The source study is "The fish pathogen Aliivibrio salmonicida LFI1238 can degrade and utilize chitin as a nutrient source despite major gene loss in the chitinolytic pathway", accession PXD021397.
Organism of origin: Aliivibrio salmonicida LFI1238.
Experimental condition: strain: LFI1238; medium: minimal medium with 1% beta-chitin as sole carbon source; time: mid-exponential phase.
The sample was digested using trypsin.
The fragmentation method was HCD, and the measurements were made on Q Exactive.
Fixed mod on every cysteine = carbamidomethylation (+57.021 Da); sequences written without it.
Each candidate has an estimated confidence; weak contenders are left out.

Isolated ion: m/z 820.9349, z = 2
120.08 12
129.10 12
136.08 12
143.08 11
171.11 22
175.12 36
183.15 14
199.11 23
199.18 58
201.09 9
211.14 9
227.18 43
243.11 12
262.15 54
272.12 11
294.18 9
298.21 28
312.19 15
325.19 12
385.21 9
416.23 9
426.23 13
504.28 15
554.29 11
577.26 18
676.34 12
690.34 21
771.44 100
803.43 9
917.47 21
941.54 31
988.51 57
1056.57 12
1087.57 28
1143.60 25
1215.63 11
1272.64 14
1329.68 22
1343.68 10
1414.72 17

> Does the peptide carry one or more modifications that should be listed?
No, none.

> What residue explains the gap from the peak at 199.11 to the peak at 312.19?
The peaks are 113.08 apart, matching leucine or isoleucine (L/I) with residue mass 113.08.

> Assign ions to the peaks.
175.12 is y1, 262.15 is y2, 577.26 is y5, 690.34 is y6, 803.43 is y7, 917.47 is y8, 988.51 is y9, 1087.57 is y10, 1215.63 is y11, 1329.68 is y12, 199.11 is b2, 312.19 is b3, 426.23 is b4, 554.29 is b5, 294.18 is b3-H2O, 171.11 is a2, 183.15 is int PI-CO, 199.18 is int II-CO, 201.09 is int AE, 211.14 is int PI, 227.18 is int II, 243.11 is int NQ, 298.21 is int IIA, 325.19 is int PIN

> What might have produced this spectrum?
TPINQVANIIAEDSR (prob. 99%)